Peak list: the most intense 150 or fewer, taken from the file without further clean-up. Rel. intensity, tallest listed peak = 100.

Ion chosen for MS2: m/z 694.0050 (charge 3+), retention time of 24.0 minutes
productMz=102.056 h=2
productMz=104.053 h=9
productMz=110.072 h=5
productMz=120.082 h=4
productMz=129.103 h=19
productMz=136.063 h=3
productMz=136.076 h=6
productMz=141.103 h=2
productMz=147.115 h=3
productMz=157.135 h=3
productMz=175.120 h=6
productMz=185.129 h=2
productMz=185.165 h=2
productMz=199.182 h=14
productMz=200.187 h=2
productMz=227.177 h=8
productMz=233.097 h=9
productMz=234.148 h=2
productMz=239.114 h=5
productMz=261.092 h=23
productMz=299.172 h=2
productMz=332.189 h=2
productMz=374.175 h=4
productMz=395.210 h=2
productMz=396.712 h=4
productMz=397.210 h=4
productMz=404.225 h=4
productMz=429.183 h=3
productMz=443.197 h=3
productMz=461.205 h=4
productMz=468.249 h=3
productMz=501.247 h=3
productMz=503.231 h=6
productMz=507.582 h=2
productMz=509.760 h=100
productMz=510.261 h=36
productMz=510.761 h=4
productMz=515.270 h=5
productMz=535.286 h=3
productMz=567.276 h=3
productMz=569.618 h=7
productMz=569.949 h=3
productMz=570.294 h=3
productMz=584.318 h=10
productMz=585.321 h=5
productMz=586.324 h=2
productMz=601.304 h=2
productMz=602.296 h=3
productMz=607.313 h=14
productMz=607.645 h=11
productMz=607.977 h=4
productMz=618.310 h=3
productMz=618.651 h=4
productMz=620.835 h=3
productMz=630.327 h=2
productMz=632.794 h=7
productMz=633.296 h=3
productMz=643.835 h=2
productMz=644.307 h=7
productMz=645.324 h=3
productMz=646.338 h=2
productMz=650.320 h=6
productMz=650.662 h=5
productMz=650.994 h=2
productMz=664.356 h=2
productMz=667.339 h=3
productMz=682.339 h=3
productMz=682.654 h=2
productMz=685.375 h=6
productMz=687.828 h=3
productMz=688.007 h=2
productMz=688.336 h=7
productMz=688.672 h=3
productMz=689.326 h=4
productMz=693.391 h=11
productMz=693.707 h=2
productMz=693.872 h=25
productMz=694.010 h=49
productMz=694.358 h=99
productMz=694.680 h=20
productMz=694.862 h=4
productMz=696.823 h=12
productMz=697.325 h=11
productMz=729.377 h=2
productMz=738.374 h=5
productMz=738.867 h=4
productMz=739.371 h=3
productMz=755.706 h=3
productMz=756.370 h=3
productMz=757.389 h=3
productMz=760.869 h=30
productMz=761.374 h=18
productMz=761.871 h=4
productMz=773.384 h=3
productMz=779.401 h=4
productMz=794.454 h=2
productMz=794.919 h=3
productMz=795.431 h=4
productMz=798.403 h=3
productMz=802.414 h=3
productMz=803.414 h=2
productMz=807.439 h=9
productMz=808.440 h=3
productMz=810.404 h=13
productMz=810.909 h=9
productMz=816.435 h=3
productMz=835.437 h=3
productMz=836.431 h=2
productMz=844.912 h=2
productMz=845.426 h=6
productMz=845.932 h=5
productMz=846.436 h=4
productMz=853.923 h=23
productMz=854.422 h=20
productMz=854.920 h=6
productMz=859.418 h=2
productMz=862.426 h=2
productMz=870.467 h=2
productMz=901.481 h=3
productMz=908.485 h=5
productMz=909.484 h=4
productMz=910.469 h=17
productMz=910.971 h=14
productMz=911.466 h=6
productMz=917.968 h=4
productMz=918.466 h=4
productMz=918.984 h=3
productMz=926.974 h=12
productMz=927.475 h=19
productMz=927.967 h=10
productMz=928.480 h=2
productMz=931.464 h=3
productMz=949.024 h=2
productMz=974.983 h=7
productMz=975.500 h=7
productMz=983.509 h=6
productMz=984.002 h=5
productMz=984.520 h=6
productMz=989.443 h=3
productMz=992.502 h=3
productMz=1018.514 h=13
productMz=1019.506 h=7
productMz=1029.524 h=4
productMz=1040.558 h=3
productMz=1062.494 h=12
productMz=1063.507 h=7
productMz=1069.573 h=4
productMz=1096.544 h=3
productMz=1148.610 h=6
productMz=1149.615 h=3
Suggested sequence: MELSVKQMDPEEFGRQR, 99%
Chemical formula: C87H142N26O29S2 | Mass error: +2.6 ppm | Intensity explained: 49% | Backbone bonds with an ion: 12 of 16 | From protein: Glutamate mutase epsilon subunit (glmE, A0A8S0VVH7) | Species: Acididesulfobacillus acetoxydans | Neutral mass: 2078.993 Da
Ions assigned: 102.056 immonium E, 104.053 immonium M, 120.082 immonium F, 175.120 y1, 233.097 a2, 261.092 b2, 332.189 y5^2, 374.175 b3, 396.712 y6^2, 443.197 b4-18, 461.205 b4, 501.247 y8-17^2, 503.231 int KQMD, 509.760 y8^2, 510.261 y8^2 iso1, 510.761 y8^2 iso2, 567.276 y9^2, 569.618 y14^3, 569.949 y14^3 iso1, 607.313 y15^3, 607.645 y15^3 iso1, 607.977 y15^3 iso2, 632.794 y10^2, 633.296 y10^2 iso1, 646.338 y5-17, 687.828 y11-18^2, 688.007 parent-18^3, 688.336 parent-17^3, 688.672 parent-17^3 iso1, 694.010 parent^3, 696.823 y11^2, 697.325 y11^2 iso1, 760.869 y12^2, 761.374 y12^2 iso1, 761.871 y12^2 iso2, 810.404 y13^2, 810.909 y13^2 iso1, 816.435 b7, 844.912 y14-18^2, 853.923 y14^2, 854.422 y14^2 iso1, 854.920 y14^2 iso2, 910.469 y15^2, 910.971 y15^2 iso1, 911.466 y15^2 iso2, 974.983 y16^2, 1018.514 y8, 1062.494 b9
Probable second peptide in the scan: ILYTLHELGMTPNKAYSK, 3+, precursor 693.71. Ions: 147.115 y1, 227.177 b2, 234.148 y2, 397.210 y3, 468.249 y4, 807.439 y7, 908.485 y8, 1096.544 y10

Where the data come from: Sample from Acididesulfobacillus acetoxydans. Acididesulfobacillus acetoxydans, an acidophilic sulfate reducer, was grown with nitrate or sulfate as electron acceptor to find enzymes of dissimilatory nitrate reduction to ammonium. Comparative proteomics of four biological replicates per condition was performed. Sample details: strain: DSM 29876; material: cells; medium: anoxic basal medium with glycerol and yeast extract; time: mid-exponential phase; treatment: sulfate as electron acceptor (20 mM sulfate). Digest: trypsin. The mass spectrometer used was Orbitrap Exploris 480, with HCD as the fragmentation method.